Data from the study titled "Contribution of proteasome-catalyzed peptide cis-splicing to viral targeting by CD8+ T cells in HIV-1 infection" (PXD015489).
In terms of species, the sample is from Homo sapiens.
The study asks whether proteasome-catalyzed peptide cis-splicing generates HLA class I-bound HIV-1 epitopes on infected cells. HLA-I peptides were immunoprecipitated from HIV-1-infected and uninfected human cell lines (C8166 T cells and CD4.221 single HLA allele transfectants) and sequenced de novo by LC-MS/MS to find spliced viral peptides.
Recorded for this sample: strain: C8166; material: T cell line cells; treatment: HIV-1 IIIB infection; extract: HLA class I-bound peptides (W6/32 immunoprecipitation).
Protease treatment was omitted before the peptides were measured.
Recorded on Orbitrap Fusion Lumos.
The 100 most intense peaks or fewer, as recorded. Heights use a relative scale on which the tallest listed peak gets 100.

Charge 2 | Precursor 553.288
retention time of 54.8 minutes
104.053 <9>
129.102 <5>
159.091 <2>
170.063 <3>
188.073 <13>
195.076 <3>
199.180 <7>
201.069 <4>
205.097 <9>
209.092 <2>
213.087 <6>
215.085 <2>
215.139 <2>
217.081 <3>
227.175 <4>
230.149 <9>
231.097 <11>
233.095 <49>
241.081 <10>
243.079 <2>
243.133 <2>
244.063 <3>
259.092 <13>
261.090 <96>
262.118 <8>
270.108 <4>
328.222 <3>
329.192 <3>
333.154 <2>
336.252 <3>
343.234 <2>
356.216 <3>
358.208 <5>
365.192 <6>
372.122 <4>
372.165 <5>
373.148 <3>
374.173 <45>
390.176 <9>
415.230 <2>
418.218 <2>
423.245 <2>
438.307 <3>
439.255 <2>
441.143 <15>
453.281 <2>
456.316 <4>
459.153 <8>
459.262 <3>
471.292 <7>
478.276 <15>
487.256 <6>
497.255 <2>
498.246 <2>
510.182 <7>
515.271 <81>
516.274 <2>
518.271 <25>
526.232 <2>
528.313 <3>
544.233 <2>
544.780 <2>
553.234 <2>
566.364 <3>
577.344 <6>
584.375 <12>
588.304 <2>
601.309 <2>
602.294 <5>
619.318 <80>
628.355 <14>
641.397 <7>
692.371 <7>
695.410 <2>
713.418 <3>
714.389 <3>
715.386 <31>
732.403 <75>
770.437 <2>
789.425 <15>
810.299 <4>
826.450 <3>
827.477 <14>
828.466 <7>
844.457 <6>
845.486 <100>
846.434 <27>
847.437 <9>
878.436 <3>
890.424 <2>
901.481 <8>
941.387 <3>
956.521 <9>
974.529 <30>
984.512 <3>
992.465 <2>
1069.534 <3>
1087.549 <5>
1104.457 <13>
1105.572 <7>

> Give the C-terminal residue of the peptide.
It is tryptophan (W).

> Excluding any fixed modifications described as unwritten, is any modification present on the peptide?
None.

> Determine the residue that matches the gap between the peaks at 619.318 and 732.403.
A difference of 113.085 is observed; it matches leucine or isoleucine (L/I), residue mass 113.084.

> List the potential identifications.
* MELLTKQGW (high, 99%)

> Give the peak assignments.
205.097 → y1
262.118 → y2
390.176 → y3
518.271 → y4
619.318 → y5
732.403 → y6
845.486 → y7
423.245 → y7(2+)
974.529 → y8
261.090 → b2
374.173 → b3
487.256 → b4
588.304 → b5
844.457 → b7
901.481 → b8
372.165 → y3-H2O
373.148 → y3-NH3
601.309 → y5-H2O
602.294 → y5-NH3
714.389 → y6-H2O
827.477 → y7-H2O
828.466 → y7-NH3
956.521 → y8-H2O
243.079 → b2-H2O
826.450 → b7-H2O
233.095 → a2
459.262 → a4
544.780 → precursor-NH3(2+)
1105.572 → precursor
199.180 → int LL-CO
215.139 → int LT
227.175 → int LL
230.149 → int TK
243.133 → int EL
328.222 → int LLT
343.234 → int LTK
356.216 → int ELL
358.208 → int TKQ
415.230 → int TKQG
456.316 → int LLTK
471.292 → int LTKQ
104.053 → immonium M
159.091 → immonium W

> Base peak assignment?
m/z 845.486 is assigned as y7, that is, the last 7 residues (LLTKQGW), charge 1+.